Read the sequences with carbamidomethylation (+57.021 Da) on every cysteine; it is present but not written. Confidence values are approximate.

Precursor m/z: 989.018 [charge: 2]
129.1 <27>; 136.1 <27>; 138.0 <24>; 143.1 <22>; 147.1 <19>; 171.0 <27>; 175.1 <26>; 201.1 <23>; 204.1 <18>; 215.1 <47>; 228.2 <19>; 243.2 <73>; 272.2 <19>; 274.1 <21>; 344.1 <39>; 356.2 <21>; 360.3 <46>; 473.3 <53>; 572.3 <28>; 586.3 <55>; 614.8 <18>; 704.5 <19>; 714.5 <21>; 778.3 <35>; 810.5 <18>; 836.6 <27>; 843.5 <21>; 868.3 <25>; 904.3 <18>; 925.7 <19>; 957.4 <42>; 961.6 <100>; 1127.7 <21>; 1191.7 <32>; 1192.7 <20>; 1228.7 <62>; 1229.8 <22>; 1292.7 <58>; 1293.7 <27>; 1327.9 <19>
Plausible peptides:
1. LELDDVTSNM(ox)EQIIK(me)AK: 0.85
Modifications: oxidation on M10 and methylation on K15 | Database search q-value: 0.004 | Precursor neutral mass: 1976.021 Da | Residues the ladder does not order: L1-E2, S8-M10, Q12-I13, K15-A16
Explained peaks:
ion	m/z
b2	243.2
y11	1292.7
b5	586.3
y4	473.3
a2	215.1
y3	360.3
y10	1191.7
y11 isotope	1293.7
y1-H2O	129.1
y15(2+)	868.3
y2-NH3	201.1
y6	714.5
y7	843.5
b3	356.2
y10 isotope	1192.7
y1	147.1

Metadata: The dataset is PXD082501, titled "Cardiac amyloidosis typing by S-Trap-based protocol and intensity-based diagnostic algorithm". Organism of origin: Homo sapiens. The proteins were cleaved with trypsin. The fragmentation method was HCD, and the measurements were made on Orbitrap Fusion. Fragment m/z values are accurate only to about 0.5.